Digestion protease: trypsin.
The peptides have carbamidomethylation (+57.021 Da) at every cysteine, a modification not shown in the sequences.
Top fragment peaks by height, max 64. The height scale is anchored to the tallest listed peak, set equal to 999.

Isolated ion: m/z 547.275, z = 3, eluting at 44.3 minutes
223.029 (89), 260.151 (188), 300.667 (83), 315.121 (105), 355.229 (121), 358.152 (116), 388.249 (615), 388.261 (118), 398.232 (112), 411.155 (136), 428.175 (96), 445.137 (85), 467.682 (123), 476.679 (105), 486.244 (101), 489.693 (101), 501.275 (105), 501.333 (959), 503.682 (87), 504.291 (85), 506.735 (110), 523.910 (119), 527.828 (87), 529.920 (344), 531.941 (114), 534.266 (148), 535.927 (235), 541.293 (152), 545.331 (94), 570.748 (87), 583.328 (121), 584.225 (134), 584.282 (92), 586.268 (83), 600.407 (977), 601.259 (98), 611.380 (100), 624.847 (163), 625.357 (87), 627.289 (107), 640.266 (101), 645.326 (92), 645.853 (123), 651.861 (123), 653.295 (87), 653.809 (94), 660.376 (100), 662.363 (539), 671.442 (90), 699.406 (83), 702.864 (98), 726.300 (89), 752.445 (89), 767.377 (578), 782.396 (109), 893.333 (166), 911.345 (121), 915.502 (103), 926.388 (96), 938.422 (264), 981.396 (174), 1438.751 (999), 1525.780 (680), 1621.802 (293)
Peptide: NSDGTHLDEAVLALGK
Chance of being right: 0.99
PTMs: none
Molecular formula: C69H114N20O26
Explained intensity: 40%
Backbone bonds with an ion: 9 of 15
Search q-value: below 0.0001
Precursor neutral mass: 1638.803 Da
Assignments:
- y4, 388.261
- y5, 501.333
- y6, 600.407
- y7, 671.442
- y9, 915.502
- y11^2, 583.328
- y13^2, 662.363
- y14, 1438.751
- y15, 1525.780
- y12-H2O^2, 624.847
- b9-NH3^2, 476.679
- b13-H2O^2, 653.295